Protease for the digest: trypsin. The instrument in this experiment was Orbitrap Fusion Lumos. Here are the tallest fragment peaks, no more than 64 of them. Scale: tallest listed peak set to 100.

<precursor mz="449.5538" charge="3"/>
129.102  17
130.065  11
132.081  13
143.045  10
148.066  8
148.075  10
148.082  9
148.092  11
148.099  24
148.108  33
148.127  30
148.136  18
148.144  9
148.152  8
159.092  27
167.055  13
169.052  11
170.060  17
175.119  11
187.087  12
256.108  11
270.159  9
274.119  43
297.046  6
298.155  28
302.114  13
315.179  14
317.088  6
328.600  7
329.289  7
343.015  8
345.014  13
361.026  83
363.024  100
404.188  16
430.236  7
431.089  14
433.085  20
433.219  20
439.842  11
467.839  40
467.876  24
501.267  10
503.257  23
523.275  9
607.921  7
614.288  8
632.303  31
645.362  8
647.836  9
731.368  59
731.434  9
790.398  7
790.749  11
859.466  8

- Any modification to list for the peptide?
  No, nothing to report.

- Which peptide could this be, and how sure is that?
  DWWKVEVNDR
Chance of being right: 99%
Runners-up: none close

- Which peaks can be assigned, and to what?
  159.092 [imm W]; 175.119 [y1]; 274.119 [a2]; 302.114 [b2]; 404.188 [y3]; 430.236 [y7++]; 503.257 [y4]; 523.275 [y8++]; 614.288 [y5-H2O]; 632.303 [y5]; 731.368 [y6]; 859.466 [y7]